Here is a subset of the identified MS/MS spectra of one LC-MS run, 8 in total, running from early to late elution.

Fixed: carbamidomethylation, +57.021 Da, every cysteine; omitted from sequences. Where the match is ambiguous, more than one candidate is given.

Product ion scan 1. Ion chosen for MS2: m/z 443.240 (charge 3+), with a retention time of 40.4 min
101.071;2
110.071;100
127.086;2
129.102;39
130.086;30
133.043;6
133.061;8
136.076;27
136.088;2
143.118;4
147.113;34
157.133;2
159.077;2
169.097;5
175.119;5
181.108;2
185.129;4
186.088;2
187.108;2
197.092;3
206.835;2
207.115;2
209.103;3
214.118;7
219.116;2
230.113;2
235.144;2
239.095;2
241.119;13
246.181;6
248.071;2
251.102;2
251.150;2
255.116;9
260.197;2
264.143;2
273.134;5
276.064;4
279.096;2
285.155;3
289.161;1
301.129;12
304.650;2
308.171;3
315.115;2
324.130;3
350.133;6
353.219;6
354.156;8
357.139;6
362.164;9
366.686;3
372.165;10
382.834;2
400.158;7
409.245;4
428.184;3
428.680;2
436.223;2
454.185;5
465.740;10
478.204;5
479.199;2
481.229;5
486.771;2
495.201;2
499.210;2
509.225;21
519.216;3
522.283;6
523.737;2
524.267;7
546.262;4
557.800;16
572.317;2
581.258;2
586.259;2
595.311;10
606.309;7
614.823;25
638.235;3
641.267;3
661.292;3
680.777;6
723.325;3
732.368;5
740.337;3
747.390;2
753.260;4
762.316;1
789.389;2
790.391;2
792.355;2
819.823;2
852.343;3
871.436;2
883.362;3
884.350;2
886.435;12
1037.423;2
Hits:
1. VNAIIRDEQNR (0.90)
Matched intensity: 14% | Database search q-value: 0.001 | Order taken from the database: I5-R6, E8-Q9
Marked peaks:
175.119	y1
289.161	y2
546.262	y4
661.292	y5
465.740	y7++
522.283	y8++
557.800	y9++
614.823	y10++
214.118	b2
285.155	b3
606.309	y10-NH3++
197.092	b2-NH3
101.071	Imm-Q

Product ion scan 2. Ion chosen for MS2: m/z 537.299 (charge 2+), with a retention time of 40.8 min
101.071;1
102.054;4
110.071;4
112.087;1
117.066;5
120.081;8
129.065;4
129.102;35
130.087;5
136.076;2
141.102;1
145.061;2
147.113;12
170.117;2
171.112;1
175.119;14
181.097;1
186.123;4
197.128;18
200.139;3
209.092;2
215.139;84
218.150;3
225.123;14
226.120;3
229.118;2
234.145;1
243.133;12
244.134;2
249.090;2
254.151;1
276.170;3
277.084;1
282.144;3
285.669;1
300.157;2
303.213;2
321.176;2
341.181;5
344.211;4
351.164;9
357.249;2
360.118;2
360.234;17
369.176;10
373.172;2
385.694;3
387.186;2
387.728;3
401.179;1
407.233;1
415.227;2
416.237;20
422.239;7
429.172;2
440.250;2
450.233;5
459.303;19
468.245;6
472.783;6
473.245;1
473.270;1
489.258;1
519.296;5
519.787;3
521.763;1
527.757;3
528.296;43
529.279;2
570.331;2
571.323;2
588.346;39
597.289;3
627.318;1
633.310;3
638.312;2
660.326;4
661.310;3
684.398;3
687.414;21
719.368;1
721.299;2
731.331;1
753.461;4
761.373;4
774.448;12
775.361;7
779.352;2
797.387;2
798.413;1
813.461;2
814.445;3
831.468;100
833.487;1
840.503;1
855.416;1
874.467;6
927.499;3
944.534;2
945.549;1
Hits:
1. EIGSVEVGKR (0.99)
Matched intensity: 67% | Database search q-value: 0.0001 | Order taken from the database: none
Marked peaks:
175.119	y1
303.213	y2
360.234	y3
459.303	y4
588.346	y5
687.414	y6
344.211	y6++
774.448	y7
387.728	y7++
831.468	y8
416.237	y8++
472.783	y9++
243.133	b2
300.157	b3
387.186	b4
570.331	y5-H2O
571.323	y5-NH3
285.669	y5-H2O++
813.461	y8-H2O
814.445	y8-NH3
407.233	y8-H2O++
225.123	b2-H2O
282.144	b3-H2O
369.176	b4-H2O
468.245	b5-H2O
597.289	b6-H2O
102.054	a1
215.139	a2
528.296	precursor-H2O++
117.066	int(GS-CO)
145.061	int(GS)
171.112	int(IG)
186.123	int(GK)
229.118	int(VE)
373.172	int(GSVE)
112.087	Imm-R-NH3

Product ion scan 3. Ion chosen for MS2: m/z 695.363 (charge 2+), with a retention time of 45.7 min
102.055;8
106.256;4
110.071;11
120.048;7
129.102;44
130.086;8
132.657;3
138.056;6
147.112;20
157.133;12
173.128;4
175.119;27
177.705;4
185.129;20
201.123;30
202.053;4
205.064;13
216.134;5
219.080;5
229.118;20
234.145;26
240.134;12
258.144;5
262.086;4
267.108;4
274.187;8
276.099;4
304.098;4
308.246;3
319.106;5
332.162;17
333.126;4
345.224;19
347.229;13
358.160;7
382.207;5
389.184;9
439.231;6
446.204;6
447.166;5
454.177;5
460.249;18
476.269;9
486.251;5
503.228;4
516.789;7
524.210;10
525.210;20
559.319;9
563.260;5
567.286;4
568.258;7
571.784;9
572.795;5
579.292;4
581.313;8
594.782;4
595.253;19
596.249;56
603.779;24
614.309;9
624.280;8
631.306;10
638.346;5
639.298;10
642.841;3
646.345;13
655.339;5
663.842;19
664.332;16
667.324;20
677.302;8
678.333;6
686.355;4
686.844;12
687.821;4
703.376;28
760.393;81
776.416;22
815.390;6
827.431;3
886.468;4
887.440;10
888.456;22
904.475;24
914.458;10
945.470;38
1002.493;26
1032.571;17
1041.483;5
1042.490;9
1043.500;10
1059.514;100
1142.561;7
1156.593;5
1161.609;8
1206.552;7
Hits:
1. DLEKQSNVELSK (0.99)
Matched intensity: 28% | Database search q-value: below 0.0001 | Order taken from the database: D1-L2, S6-N7
Marked peaks:
147.112	y1
234.145	y2
347.229	y3
476.269	y4
776.416	y7
904.475	y8
1032.571	y9
516.789	y9++
1161.609	y10
581.313	y10++
229.118	b2
358.160	b3
486.251	b4
614.309	b5
815.390	b7
914.458	b8
1043.500	b9
1156.593	b10
129.102	y1-H2O
130.086	y1-NH3
216.134	y2-H2O
886.468	y8-H2O
887.440	y8-NH3
572.795	y10-NH3++
201.123	a2
686.355	precursor-H2O++
686.844	precursor-NH3++
102.055	Imm-E
Probable second peptide in the scan: LAM(ox)GGGQGGSVDAVR, charge 2, m/z 695.84; its peaks: y1 175.119, b2 185.129, y2 274.187, b3 332.162, y3 345.224, b4 389.184, b5 446.204, y4 460.249, b6 503.228, y5 559.319, y7 703.376, y8 760.393, y9 888.456, y10 945.470, y11 1002.493, y12 1059.514, y13 1206.552

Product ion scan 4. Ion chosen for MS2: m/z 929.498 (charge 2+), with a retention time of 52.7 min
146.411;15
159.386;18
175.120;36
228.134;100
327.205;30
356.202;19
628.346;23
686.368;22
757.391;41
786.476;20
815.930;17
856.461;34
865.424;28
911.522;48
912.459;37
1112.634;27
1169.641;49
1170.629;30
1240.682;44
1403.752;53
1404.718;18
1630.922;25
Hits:
1. VQVQYAGQKVEEQPVR (0.99)
Matched intensity: 62% | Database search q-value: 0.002 | Order taken from the database: V1-Q2, Q8-K9, E12-V15
Marked peaks:
175.120	y1
628.346	y5
757.391	y6
856.461	y7
1112.634	y9
1169.641	y10
1240.682	y11
1403.752	y12
815.930	y14++
228.134	b2
327.205	b3

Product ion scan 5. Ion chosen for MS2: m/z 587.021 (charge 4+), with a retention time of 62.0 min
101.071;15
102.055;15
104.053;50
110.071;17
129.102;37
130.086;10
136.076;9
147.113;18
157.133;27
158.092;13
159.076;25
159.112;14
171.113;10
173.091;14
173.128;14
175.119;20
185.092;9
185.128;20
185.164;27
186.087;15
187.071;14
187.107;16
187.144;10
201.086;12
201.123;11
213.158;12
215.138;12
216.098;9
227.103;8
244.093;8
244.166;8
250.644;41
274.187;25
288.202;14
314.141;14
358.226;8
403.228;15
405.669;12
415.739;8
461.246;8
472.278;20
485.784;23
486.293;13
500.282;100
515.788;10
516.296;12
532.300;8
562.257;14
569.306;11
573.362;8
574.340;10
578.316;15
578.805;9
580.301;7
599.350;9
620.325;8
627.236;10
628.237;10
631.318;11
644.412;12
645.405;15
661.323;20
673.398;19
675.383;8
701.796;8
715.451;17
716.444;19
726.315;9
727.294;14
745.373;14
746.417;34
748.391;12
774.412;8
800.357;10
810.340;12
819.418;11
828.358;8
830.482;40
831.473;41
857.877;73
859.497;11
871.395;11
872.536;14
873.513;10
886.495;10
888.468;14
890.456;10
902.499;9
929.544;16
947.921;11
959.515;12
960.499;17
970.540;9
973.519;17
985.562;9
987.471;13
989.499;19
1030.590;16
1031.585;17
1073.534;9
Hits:
1. LAEHHDYVREYGEDMPEVR (0.90)
Matched intensity: 28% | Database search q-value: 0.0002 | Order taken from the database: L1-A2, E3-H4, H5-E13
Marked peaks:
175.119	y1
274.187	y2
403.228	y3
500.282	y4
250.644	y4++
631.318	y5
947.921	y15++
185.128	b2
800.357	b13++
857.877	b14++
158.092	y1-NH3
157.133	a2
102.055	Imm-E
104.053	Imm-M
110.071	Imm-H
136.076	Imm-Y

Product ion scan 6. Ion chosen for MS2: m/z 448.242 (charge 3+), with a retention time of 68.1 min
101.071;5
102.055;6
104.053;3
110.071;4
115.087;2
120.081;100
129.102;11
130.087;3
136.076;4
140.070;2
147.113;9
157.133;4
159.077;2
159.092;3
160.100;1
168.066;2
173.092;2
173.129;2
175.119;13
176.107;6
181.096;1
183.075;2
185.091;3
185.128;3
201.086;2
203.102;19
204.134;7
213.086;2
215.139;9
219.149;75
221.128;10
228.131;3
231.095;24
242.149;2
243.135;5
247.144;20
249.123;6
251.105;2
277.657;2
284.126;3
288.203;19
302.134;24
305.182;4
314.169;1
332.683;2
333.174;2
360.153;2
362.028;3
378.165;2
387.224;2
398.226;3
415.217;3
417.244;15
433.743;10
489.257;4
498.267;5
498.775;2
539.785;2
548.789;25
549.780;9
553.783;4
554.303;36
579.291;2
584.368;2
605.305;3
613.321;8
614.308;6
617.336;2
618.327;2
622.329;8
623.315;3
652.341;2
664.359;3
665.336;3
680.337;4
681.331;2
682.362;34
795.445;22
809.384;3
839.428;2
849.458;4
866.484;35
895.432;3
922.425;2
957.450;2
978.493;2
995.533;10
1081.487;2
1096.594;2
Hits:
1. VFTEALQHELR (0.99)
Matched intensity: 81% | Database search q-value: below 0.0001 | Order taken from the database: none
Marked peaks:
175.119	y1
288.203	y2
417.244	y3
554.303	y4
277.657	y4++
682.362	y5
795.445	y6
398.226	y6++
866.484	y7
433.743	y7++
995.533	y8
498.267	y8++
548.789	y9++
622.329	y10++
415.217	y10+++
247.144	b2
665.336	y5-NH3
332.683	y5-H2O++
333.174	y5-NH3++
849.458	y7-NH3
978.493	y8-NH3
489.257	y8-H2O++
539.785	y9-H2O++
613.321	y10-H2O++
219.149	a2
157.133	int(AL-CO)
173.092	int(EA-CO)
183.075	int(EA-H2O)
185.128	int(AL)
201.086	int(EA)
203.102	int(TE-CO)
213.086	int(TE-H2O)
215.139	int(EL-CO)
221.128	int(FT-CO)
231.095	int(TE)
242.149	int(LQ)
243.135	int(EL)
249.123	int(FT)
284.126	int(TEA-H2O)
302.134	int(TEA)
314.169	int(EAL)
360.153	int(FTE-H2O)
378.165	int(FTE)
101.071	Imm-Q
102.055	Imm-E
110.071	Imm-H
120.081	Imm-F

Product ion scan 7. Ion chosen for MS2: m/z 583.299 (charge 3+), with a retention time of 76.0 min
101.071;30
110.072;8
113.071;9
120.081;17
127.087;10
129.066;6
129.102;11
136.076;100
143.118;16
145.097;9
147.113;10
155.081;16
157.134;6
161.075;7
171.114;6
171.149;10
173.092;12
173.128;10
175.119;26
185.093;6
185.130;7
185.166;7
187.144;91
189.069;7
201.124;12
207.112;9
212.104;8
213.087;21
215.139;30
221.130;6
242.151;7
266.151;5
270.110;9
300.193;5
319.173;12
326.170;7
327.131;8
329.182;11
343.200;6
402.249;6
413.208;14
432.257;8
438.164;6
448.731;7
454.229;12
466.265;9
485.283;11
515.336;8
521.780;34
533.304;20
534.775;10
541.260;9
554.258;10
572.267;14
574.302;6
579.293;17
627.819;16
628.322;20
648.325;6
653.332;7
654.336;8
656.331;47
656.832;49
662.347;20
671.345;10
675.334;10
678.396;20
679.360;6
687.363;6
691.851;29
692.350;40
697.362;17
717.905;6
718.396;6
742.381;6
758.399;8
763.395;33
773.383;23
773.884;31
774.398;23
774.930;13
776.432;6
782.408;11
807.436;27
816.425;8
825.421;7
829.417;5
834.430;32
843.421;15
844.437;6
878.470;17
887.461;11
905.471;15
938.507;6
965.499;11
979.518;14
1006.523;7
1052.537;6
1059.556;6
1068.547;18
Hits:
1. QADGTVVATAATETIGSR (0.99)
Matched intensity: 19% | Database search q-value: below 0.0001 | Order taken from the database: Q1-V6, V7-A8, G16-S17
Marked peaks:
175.119	y1
319.173	y3
432.257	y4
533.304	y5
662.347	y6
763.395	y7
834.430	y8
905.471	y9
1006.523	y10
572.267	b6
742.381	b8
843.421	b9
816.425	y8-H2O
887.461	y9-H2O
554.258	b6-H2O
101.071	a1
300.193	int(TVV)
343.200	int(VATA)
Probable second peptide in the scan: GMTAEYLLNR, charge 2, m/z 584.29; its peaks: b2 189.069, y3 402.249, y5 678.396, y6 807.436, y7 878.470, y8 979.518

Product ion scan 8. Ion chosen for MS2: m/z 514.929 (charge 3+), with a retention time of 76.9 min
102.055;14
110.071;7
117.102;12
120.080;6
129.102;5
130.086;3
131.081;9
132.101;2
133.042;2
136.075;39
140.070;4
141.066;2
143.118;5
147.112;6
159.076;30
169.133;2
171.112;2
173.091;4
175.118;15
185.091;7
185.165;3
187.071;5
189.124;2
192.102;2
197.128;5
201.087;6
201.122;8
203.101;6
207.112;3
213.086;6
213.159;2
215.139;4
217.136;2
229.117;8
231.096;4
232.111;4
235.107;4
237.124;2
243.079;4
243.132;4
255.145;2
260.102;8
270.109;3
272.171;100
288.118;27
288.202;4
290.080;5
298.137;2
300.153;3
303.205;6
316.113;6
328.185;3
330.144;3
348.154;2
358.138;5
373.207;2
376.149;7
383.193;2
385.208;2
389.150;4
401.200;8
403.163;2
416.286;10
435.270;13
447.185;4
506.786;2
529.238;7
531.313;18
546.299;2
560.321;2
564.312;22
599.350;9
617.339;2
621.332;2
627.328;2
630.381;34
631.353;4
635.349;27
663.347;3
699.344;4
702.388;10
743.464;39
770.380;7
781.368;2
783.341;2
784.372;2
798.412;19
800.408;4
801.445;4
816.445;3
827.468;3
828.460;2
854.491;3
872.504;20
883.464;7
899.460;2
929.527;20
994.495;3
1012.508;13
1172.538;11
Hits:
1. VCELAGIHYIDPR (0.90)
Matched intensity: 26% | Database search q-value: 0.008 | Taxon: Rhizobium leguminosarum | Order taken from the database: V1-C2, L4-I7, Y9-D11
Marked peaks:
175.118	y1
272.171	y2
663.347	y5
800.408	y6
260.102	b2
389.150	b3
255.145	y2-NH3
232.111	a2
403.163	int(CEL)
529.238	int(HYID)
102.055	Imm-E
110.071	Imm-H
133.042	Imm-C(cam)
136.075	Imm-Y
Probable second peptide in the scan: TGELVDLGVK, charge 2, m/z 515.79; its peaks: y1 147.112, b2 159.076, b3 288.118, y3 303.205, b4 401.200, y4 416.286, y5 531.313, y6 630.381, y7 743.464, y8 872.504, y9 929.527

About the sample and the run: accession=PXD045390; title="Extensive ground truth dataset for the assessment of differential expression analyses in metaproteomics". Peptides were produced with trypsin as the protease. Mass spectrometer: Orbitrap Exploris 480. Fragmentation method: HCD.